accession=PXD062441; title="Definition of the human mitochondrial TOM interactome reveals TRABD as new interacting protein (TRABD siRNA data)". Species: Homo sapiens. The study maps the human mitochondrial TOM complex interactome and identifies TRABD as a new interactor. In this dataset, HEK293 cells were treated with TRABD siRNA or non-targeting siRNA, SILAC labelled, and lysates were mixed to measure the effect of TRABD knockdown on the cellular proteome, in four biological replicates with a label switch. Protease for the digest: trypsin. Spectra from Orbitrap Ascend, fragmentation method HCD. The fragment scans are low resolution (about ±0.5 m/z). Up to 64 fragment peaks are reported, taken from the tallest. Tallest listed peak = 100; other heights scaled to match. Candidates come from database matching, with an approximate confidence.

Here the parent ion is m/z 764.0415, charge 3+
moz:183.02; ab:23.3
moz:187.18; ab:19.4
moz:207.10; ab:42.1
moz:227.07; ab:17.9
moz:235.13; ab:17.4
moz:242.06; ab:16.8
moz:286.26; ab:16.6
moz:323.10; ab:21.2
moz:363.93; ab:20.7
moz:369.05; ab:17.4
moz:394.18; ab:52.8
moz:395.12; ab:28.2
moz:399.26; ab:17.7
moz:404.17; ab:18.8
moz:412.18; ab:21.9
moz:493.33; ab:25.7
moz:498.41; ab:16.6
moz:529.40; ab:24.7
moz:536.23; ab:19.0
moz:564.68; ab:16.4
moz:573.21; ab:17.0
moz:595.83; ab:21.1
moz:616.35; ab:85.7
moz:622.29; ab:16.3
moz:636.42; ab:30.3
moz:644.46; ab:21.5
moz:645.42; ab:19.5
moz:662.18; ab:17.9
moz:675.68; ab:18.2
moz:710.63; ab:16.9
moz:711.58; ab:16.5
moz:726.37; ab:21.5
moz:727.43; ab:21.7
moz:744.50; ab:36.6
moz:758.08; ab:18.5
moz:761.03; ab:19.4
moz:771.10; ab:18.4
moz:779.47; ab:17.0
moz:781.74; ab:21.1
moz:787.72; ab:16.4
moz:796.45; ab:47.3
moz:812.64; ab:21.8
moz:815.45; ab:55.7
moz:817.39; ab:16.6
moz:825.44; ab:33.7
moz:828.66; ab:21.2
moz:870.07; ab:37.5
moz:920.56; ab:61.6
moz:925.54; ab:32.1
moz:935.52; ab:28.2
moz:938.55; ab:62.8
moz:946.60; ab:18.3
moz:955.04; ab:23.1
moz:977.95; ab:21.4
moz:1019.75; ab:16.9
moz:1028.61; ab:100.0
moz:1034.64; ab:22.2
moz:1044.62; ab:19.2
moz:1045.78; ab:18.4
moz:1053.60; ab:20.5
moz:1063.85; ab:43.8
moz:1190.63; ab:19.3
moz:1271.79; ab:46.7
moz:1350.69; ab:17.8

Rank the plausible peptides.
{"YATDTFAGLC(cam)HQLTNALVER(+10)": "secure"}

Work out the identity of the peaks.
1028.61 = y18++ | 920.56 = y16++ | 796.45 = y14++ | 1063.85 = y19++ | 207.10 = a2 | 870.07 = y15++ | 925.54 = y8 | 812.64 = y7 | 977.95 = y17++ | 595.83 = y10++ | 1053.60 = y9 or b19++ | 761.03 = y13++ | 1190.63 = y10 | 1044.62 = b19-H2O++ | 758.08 = prec-H2O+++ | 1350.69 = y11 | 235.13 = b2

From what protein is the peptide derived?
COP9 signalosome complex subunit 3 (COPS3, Q9UNS2), residues 95 to 114.

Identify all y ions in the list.
y7, y8, y10, y11, y13, y14, y15, y16, y17, y18 and y19.

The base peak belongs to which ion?
At m/z 1028.61: y18++, corresponding to the last 18 residues (TDTFAGLCHQLTNALVER), charge 2+.

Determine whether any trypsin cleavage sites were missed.
Count: 0.